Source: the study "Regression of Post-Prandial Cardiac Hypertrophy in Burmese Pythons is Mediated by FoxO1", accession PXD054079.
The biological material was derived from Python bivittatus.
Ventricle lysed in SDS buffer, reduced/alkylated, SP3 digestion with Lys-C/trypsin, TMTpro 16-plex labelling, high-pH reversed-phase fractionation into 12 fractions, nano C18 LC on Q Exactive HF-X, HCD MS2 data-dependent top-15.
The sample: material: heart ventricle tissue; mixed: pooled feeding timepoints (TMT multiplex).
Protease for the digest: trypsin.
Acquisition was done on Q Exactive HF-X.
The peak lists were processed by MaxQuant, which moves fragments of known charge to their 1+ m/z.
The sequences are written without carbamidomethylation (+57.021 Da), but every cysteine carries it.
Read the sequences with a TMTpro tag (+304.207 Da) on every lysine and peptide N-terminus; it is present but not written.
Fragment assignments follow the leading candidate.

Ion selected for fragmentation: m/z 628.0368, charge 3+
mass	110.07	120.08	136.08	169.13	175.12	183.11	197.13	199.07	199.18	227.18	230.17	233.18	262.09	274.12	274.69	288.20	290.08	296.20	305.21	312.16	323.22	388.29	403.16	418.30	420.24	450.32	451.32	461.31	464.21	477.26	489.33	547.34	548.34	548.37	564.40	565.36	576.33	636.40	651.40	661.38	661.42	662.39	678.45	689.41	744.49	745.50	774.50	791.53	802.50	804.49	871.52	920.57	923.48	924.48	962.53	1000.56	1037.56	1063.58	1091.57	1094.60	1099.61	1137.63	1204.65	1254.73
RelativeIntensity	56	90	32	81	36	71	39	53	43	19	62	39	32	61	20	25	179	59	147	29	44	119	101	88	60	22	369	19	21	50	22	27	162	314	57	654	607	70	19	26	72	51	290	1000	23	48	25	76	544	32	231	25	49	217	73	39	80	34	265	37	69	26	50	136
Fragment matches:
m/z 451.32: y1 +K
m/z 565.36: y2 +N
m/z 678.45: y3 +I
m/z 791.53: y4 +L
m/z 920.57: y5 +E
m/z 420.24: b1 +D
m/z 477.26: b2 +G
m/z 576.33: b3 +V
m/z 689.41: b4 +I
m/z 802.50: b5 +L
m/z 962.53: b6 +C
m/z 1091.57: b7 +E
m/z 1204.65: b8 +L
m/z 661.42: y3-NH3
m/z 774.50: y4-NH3
m/z 1063.58: y6-NH3
m/z 548.34: a3
m/z 199.18: int(IL-CO)
m/z 227.18: int(IL)
m/z 262.09: int(CE-CO)
m/z 274.12: int(LC)
m/z 290.08: int(CE)
m/z 403.16: int(LCE)
m/z 305.21: tag ion
Shortlist: {"DGVILCELINK": 0.99}
Modified residues: only the fixed ones
Theoretical neutral mass: 1881.0891 Da
Intensity explained: 66%
Backbone bonds with an ion: 10 of 10
Measured neutral mass: 1881.089 Da